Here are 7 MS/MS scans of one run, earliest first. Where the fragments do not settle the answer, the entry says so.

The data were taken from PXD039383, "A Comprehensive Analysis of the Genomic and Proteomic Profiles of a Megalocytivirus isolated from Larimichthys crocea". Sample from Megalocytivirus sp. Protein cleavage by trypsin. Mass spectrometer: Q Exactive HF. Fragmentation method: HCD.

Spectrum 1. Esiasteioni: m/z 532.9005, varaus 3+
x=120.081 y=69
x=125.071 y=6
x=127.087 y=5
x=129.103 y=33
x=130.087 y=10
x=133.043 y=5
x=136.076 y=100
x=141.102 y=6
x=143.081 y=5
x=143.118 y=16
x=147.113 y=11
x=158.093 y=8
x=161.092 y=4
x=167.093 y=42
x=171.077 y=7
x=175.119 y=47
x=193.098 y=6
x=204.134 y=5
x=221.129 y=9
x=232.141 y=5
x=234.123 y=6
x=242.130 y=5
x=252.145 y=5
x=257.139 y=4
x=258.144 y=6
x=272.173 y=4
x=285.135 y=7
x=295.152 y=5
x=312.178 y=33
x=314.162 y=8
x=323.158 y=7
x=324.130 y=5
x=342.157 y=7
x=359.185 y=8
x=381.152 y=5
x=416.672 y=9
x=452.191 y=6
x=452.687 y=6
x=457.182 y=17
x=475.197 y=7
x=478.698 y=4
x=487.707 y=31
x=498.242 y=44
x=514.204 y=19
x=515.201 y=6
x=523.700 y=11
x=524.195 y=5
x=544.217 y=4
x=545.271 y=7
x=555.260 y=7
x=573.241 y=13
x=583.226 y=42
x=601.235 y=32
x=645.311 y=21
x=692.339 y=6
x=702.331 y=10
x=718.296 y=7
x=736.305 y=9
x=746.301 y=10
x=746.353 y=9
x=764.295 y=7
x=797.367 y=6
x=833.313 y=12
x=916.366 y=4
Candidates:
1. HFD[+57.0215]GSYSTFGEHR, 0.25
2. H[+57.0215]FDGSYSTFGEHR, 0.25
3. [+57.0215]-HFDGSYSTFGEHR, 0.20
4. something unlisted, 0.30
These differ only in where the modification sits.
Precursor neutral mass: 1595.680 Da
Annotation under the best match:
* 175.119 = y1 +R
* 312.178 = y2 +H
* 498.242 = y4 +GE
* 645.311 = y5 +F
* 323.158 = y5 2+
* 746.353 = y6 +T
* 285.135 = b2 +HF
* 457.182 = b3 +D[+57.0215]
* 514.204 = b4 +G
* 601.235 = b5 +S
* 764.295 = b6 +Y
* 158.093 = y1-NH3
* 295.152 = y2-NH3
* 583.226 = b5-H2O
* 833.313 = b7-H2O
* 257.139 = a2
* 573.241 = a5
* 736.305 = a6
* 324.130 = int(GEH)
* 120.081 = imm. F
* 136.076 = imm. Y

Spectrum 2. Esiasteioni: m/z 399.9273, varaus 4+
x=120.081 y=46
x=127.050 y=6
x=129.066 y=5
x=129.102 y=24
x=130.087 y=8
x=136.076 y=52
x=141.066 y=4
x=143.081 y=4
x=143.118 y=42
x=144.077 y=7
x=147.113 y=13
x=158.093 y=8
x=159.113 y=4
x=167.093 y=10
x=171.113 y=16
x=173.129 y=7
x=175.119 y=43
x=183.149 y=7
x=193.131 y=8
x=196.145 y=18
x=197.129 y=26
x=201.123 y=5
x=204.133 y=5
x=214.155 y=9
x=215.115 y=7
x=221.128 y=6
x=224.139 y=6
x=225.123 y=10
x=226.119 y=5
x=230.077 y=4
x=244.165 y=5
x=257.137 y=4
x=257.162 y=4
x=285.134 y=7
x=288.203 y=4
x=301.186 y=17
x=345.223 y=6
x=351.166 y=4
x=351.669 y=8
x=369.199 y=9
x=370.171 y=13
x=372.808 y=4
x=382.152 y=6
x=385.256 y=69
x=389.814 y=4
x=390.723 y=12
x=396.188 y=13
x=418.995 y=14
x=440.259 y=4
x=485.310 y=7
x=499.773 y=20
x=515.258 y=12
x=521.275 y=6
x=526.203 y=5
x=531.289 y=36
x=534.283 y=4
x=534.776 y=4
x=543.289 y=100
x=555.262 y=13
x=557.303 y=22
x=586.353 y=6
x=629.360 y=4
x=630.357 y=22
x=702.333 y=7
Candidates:
1. HFDGSYSTFGEH[+57.0215]R, 0.40
2. something unlisted, 0.60
Precursor neutral mass: 1595.680 Da
Annotation:
* 175.119 = y1 +R
* 369.199 = y2 +H[+57.0215]
* 555.262 = y4 +GE
* 702.333 = y5 +F
* 351.669 = y5 2+
* 285.134 = b2 +HF
* 158.093 = y1-NH3
* 382.152 = b3-H2O
* 526.203 = b5-H2O
* 257.137 = a2
* 120.081 = imm. F
* 136.076 = imm. Y

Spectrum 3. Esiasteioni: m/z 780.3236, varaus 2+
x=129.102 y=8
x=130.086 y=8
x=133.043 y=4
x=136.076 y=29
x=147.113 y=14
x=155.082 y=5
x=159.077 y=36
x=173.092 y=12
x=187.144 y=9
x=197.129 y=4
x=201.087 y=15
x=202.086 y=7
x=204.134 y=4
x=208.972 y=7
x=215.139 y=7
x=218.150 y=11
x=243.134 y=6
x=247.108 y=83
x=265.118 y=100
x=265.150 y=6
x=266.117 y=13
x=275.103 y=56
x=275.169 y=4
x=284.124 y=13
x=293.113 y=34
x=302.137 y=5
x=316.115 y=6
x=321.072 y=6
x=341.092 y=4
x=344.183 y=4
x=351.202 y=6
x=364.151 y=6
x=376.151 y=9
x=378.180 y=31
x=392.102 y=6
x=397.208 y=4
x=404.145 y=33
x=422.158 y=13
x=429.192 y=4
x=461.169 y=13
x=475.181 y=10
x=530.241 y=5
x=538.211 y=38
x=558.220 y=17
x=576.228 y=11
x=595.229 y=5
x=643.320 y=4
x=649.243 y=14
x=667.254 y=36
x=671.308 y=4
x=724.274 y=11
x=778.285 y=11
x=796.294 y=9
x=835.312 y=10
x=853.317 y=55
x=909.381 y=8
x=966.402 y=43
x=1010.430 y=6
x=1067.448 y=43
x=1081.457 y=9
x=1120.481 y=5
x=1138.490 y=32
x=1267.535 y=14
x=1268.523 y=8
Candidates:
1. EYEATLE[+57.0215]EC[+57.0215]C[+57.0215]AK, 0.70
2. something unlisted, 0.30
Precursor neutral mass: 1558.633 Da
Annotation:
* 147.113 = y1 +K
* 218.150 = y2 +A
* 378.180 = y3 +C[+57.0215]
* 538.211 = y4 +C[+57.0215]
* 667.254 = y5 +E
* 853.317 = y6 +E[+57.0215]
* 966.402 = y7 +L
* 1067.448 = y8 +T
* 1138.490 = y9 +A
* 1267.535 = y10 +E
* 293.113 = b2 +EY
* 422.158 = b3 +E
* 129.102 = y1-H2O
* 130.086 = y1-NH3
* 649.243 = y5-H2O
* 835.312 = y6-H2O
* 1120.481 = y9-H2O
* 275.103 = b2-H2O
* 404.145 = b3-H2O
* 475.181 = b4-H2O
* 576.228 = b5-H2O
* 265.118 = a2
* 155.082 = int(AT-H2O)
* 173.092 = int(AT)
* 187.144 = int(TL-CO)
* 197.129 = int(TL-H2O)
* 201.087 = int(EA)
* 215.139 = int(TL)
* 284.124 = int(EAT-H2O)
* 302.137 = int(EAT)
* 316.115 = int(E[+57.0215]E)
* 364.151 = int(YEA)
* 133.043 = imm. C(cam)
* 136.076 = imm. Y

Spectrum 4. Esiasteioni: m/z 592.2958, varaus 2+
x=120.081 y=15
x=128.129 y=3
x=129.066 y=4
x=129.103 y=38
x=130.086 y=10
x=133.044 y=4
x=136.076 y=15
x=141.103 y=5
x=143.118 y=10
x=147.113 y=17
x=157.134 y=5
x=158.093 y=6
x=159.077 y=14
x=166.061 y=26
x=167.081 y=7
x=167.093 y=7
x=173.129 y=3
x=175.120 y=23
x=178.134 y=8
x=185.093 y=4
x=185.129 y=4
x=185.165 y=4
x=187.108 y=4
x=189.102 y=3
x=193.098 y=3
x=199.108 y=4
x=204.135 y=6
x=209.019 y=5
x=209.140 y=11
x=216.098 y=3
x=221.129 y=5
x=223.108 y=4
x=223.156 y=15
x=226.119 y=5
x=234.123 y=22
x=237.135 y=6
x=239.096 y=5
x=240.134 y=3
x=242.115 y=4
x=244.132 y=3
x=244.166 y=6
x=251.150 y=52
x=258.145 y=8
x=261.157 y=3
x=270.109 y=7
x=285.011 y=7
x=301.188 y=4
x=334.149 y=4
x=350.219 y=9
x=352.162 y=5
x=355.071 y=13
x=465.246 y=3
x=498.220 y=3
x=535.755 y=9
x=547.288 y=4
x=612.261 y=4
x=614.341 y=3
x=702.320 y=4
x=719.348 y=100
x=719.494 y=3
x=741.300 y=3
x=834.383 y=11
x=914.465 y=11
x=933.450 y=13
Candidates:
1. LHVDPE[+57.0215]NFR, 0.70
2. something unlisted, 0.30
Precursor neutral mass: 1182.577 Da
Annotation:
* 175.120 = y1 +R
* 719.348 = y5
* 834.383 = y6 +D
* 933.450 = y7 +V
* 535.755 = y8 2+ +H
* 251.150 = b2 +LH
* 350.219 = b3 +V
* 465.246 = b4 +D
* 158.093 = y1-NH3
* 702.320 = y5-NH3
* 223.156 = a2
* 209.140 = int(HV-CO)
* 237.135 = int(HV)
* 352.162 = int(HVD)
* 498.220 = int(VDPE[+57.0215])
* 120.081 = imm. F

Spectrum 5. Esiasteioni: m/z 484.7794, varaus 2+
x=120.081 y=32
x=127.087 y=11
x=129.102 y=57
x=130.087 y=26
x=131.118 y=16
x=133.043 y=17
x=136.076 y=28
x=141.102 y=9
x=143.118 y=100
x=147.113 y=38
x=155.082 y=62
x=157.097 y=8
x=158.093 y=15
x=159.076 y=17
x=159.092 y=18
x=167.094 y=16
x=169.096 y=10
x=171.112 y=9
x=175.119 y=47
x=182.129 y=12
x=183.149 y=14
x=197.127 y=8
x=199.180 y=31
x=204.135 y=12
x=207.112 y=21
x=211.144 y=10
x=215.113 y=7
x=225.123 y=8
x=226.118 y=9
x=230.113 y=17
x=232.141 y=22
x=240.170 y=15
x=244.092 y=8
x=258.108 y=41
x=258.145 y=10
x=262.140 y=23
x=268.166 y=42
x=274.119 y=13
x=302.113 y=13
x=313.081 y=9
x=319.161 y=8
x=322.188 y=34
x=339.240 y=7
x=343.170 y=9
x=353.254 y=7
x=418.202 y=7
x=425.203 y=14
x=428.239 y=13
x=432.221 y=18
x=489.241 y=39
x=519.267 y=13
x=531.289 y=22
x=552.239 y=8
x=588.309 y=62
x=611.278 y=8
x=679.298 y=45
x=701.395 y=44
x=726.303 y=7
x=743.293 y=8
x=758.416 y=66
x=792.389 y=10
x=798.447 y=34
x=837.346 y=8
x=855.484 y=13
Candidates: unassigned
Precursor neutral mass: 967.544 Da

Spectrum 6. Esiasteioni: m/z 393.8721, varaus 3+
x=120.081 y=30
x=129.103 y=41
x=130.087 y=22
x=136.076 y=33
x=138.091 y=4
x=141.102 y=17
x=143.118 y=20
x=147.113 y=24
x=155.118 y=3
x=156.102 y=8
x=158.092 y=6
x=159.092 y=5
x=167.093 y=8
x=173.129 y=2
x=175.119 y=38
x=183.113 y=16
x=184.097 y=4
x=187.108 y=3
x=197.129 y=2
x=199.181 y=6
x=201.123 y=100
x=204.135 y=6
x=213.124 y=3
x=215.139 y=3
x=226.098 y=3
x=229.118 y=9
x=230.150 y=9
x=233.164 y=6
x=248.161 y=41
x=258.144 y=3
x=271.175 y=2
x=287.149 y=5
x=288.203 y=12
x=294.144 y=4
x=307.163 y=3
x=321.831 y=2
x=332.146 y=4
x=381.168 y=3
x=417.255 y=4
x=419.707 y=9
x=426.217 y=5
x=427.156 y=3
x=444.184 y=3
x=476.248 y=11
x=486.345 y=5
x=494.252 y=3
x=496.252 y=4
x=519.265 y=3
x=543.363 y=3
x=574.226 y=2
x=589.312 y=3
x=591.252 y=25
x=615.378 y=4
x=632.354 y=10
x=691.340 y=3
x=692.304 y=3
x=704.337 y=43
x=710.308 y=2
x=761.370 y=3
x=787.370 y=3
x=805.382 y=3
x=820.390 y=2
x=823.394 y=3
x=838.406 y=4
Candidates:
1. DLLFRD[+57.0215]DTK, 0.35
2. DLLFRDD[+57.0215]TK, 0.35
3. something unlisted, 0.30
These differ only in where the modification sits.
Precursor neutral mass: 1178.594 Da
Annotation under the best match:
* 147.113 = y1 +K
* 248.161 = y2 +T
* 691.340 = y5 +RD[+57.0215]D
* 838.406 = y6 +F
* 419.707 = y6 2+
* 476.248 = y7 2+ +L
* 229.118 = b2 +DL
* 129.103 = y1-H2O
* 130.087 = y1-NH3
* 230.150 = y2-H2O
* 820.390 = y6-H2O
* 201.123 = a2
* 444.184 = int(RD[+57.0215]D)
* 589.312 = int(LFRD[+57.0215])
* 591.252 = int(FRD[+57.0215]D)
* 120.081 = imm. F

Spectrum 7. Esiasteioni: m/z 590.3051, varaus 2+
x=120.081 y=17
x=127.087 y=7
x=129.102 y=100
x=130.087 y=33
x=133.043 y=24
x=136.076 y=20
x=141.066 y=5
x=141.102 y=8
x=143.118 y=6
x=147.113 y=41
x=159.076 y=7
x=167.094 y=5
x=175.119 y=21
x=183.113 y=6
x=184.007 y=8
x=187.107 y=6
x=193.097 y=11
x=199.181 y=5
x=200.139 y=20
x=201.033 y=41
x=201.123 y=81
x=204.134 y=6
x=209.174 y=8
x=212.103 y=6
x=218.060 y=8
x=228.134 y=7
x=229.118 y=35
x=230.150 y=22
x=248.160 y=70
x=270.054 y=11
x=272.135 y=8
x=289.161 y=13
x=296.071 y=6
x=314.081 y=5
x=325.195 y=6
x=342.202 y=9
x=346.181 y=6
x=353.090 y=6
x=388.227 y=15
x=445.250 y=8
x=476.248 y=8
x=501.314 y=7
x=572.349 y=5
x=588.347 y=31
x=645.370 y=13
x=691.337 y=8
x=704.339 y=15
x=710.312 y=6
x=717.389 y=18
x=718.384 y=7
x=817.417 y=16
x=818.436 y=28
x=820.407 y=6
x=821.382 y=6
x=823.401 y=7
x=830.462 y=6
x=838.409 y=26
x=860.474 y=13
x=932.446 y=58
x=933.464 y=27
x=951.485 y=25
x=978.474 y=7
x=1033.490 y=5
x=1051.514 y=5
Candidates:
1. DLLFRD[+57.0215]DTK, 0.70
2. DLLFRDD[+57.0215]TK, 0.05
3. something unlisted, 0.25
These differ only in where the modification sits.
Precursor neutral mass: 1178.596 Da
Annotation under the best match:
* 147.113 = y1 +K
* 248.160 = y2 +T
* 691.337 = y5 +RD[+57.0215]D
* 838.409 = y6 +F
* 951.485 = y7 +L
* 476.248 = y7 2+
* 229.118 = b2 +DL
* 342.202 = b3 +L
* 645.370 = b5 +FR
* 817.417 = b6 +D[+57.0215]
* 932.446 = b7 +D
* 1033.490 = b8 +T
* 129.102 = y1-H2O
* 130.087 = y1-NH3
* 230.150 = y2-H2O
* 821.382 = y6-NH3
* 201.123 = a2
* 120.081 = imm. F